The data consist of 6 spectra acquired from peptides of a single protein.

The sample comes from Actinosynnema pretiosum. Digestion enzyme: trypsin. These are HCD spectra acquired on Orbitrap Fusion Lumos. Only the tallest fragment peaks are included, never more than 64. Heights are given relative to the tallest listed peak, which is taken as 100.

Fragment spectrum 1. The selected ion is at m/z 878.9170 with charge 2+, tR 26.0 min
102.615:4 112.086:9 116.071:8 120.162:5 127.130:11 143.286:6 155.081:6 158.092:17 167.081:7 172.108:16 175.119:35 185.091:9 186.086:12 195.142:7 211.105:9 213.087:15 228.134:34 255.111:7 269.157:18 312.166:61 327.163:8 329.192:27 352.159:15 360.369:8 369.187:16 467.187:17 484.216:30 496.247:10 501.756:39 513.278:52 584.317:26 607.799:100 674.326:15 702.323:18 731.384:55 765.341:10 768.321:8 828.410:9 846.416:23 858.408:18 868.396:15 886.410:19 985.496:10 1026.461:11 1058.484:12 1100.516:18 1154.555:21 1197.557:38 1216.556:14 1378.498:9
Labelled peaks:
y1: 175.119
y3: 329.192
y5: 513.278
y6: 584.317
y7: 731.384
y8: 846.416
y9^2+: 501.756
y11^2+: 607.799
y14^2+: 765.341
b2: 228.134
b9: 1026.461
y1-NH3: 158.092
y3-NH3: 312.166
y5-NH3: 496.247
y8-H2O: 828.410
y9-NH3: 985.496
y10-NH3: 1100.516
y11-NH3: 1197.557
b2-NH3: 211.105
internal PG: 155.081
internal PS-H2O: 167.081
internal PS: 185.091
internal NA: 186.086
internal DP: 213.087
internal PDR: 369.187
internal DPDR: 484.216
internal PDRDFA: 702.323
immonium R-NH3: 112.086
Sequences that fit:
1) LNAEDPDRDFAPSPGR, probability 99%

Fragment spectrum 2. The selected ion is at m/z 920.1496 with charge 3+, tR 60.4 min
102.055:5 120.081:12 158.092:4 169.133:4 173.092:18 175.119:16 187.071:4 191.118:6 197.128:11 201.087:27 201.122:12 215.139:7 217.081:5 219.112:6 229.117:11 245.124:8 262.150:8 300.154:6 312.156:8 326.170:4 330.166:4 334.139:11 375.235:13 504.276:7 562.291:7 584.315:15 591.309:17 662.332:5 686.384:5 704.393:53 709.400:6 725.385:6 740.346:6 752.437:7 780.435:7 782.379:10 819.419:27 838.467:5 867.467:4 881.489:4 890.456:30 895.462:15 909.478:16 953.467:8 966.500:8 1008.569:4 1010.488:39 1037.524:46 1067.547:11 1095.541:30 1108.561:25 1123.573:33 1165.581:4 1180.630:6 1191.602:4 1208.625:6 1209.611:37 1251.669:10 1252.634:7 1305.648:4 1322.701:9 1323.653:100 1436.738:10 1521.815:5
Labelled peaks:
y1: 175.119
y2: 262.150
y3: 375.235
y4: 504.276
y5: 591.309
y6: 704.393
y7: 819.419
y8: 890.456
y9: 1037.524
y10: 1108.561
y11: 1209.611
y12: 1322.701
b2: 201.087
b6: 584.315
b8: 780.435
b9: 909.478
b10: 966.500
b11: 1095.541
b12: 1208.625
b13: 1323.653
b13^2+: 662.332
b14: 1436.738
y1-NH3: 158.092
y2-NH3: 245.124
y6-H2O: 686.384
b12-NH3: 1191.602
b13-H2O: 1305.648
a2: 173.092
a8: 752.437
a9: 881.489
a11: 1067.547
a12: 1180.630
internal PV-CO: 169.133
internal EG: 187.071
internal AF-CO: 191.118
internal PV: 197.128
internal LS: 201.122
internal LT: 215.139
internal SE: 217.081
internal AF: 219.112
internal VE: 229.117
internal ELG: 300.154
internal LSE-H2O: 312.156
internal PVE: 326.170
internal LSE: 330.166
internal FAD: 334.139
immonium E: 102.055
immonium F: 120.081
Sequences that fit:
1) AELGGRPVEGELDLLTAFADLSELSR, probability 99%

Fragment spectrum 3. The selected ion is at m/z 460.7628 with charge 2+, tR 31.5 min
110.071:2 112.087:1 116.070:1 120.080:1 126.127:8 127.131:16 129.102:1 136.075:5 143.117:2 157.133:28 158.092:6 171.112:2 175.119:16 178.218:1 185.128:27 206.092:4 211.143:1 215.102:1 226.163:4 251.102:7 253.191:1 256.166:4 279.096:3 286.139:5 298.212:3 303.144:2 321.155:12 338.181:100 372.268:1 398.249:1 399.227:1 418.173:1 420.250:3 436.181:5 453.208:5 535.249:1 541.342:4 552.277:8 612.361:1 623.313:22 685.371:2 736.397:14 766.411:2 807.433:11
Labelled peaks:
y1: 175.119
y2: 338.181
y3: 453.208
y4: 552.277
y5: 623.313
y6: 736.397
y7: 807.433
b2: 185.128
b3: 298.212
y1-NH3: 158.092
y2-NH3: 321.155
y3-NH3: 436.181
y4-NH3: 535.249
a2: 157.133
internal AV-CO: 143.117
internal AV: 171.112
internal VD: 215.102
internal DY-CO: 251.102
internal ALA: 256.166
internal DY: 279.096
internal AVD: 286.139
immonium R-NH3: 112.087
immonium Y: 136.075
Sequences that fit:
1) LALAVDYR, probability 99%

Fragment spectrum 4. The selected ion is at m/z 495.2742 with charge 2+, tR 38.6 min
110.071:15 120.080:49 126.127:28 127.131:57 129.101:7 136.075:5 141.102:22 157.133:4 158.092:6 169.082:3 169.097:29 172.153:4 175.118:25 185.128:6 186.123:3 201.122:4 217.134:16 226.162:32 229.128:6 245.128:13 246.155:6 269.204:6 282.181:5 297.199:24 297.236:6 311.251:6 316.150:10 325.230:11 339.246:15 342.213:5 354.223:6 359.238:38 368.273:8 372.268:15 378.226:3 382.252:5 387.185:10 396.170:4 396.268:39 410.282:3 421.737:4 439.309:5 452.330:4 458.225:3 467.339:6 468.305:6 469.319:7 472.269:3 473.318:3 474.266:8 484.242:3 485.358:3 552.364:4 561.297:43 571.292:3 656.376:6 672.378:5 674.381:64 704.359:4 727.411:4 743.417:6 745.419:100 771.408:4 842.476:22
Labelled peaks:
y1: 175.118
y2: 246.155
y3: 359.238
y4: 474.266
y5: 561.297
y6: 674.381
y7: 745.419
y8: 842.476
y8^2+: 421.737
b2: 245.128
y1-NH3: 158.092
y2-NH3: 229.128
y3-NH3: 342.213
y6-H2O: 656.376
y7-H2O: 727.411
a2: 217.134
internal PA-CO: 141.102
internal AL-CO: 157.133
internal PA: 169.097
internal AL: 185.128
internal LS: 201.122
internal PAL: 282.181
internal LSD: 316.150
internal ALSD: 387.185
internal PALSD: 484.242
immonium F: 120.080
Sequences that fit:
1) FPALSDLAR, probability 99%

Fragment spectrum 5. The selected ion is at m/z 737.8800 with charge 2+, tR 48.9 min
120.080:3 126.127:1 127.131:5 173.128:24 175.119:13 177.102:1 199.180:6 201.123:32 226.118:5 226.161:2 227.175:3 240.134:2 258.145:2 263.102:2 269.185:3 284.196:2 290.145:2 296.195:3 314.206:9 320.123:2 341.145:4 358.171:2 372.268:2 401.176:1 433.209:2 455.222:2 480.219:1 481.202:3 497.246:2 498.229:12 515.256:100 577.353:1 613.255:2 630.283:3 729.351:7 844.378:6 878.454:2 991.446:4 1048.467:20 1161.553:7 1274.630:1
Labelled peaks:
y1: 175.119
y2: 290.145
y4: 515.256
y5: 630.283
y6: 729.351
y7: 844.378
y8: 991.446
y9: 1048.467
y10: 1161.553
y11: 1274.630
b2: 201.123
b3: 314.206
y3-NH3: 401.176
y4-H2O: 497.246
y4-NH3: 498.229
y5-NH3: 613.255
b3-H2O: 296.195
a2: 173.128
internal LL-CO: 199.180
internal PQ: 226.118
internal LL: 227.175
internal FD: 263.102
internal LLG: 284.196
internal GFD: 320.123
internal DPQ: 341.145
internal LGFD: 433.209
immonium F: 120.080
Sequences that fit:
1) SLLLGFDVDPQDR, probability 99%

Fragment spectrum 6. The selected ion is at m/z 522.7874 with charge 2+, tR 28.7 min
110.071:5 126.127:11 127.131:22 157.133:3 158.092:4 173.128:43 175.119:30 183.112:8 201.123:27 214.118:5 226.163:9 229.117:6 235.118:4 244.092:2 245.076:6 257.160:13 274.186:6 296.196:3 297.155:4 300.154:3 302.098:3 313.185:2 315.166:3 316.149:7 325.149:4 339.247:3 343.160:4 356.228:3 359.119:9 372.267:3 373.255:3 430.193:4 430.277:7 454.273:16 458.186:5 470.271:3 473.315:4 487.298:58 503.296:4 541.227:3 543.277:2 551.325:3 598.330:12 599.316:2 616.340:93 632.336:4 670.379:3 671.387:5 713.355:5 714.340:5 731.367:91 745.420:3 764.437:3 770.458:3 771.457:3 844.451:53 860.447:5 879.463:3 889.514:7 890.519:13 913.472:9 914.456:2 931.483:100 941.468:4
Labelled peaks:
y1: 175.119
y2: 274.186
y3: 373.255
y4: 430.277
y5: 487.298
y6: 616.340
y7: 731.367
y8: 844.451
y9: 931.483
b2: 201.123
y1-NH3: 158.092
y2-NH3: 257.160
y3-NH3: 356.228
y5-NH3: 470.271
y6-H2O: 598.330
y6-NH3: 599.316
y7-H2O: 713.355
y7-NH3: 714.340
y9-H2O: 913.472
y9-NH3: 914.456
b2-H2O: 183.112
b3-H2O: 296.196
a2: 173.128
internal GGV: 214.118
internal LD: 229.117
internal EGG: 244.092
internal DE: 245.076
internal DEG: 302.098
internal GGVV: 313.185
internal SLD: 316.149
internal EGGV: 343.160
internal DEGG: 359.119
Sequences that fit:
1) ISLDEGGVVR, probability 99%

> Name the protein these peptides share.
biotin carboxylase (KCV87_34620, A0AA45R489).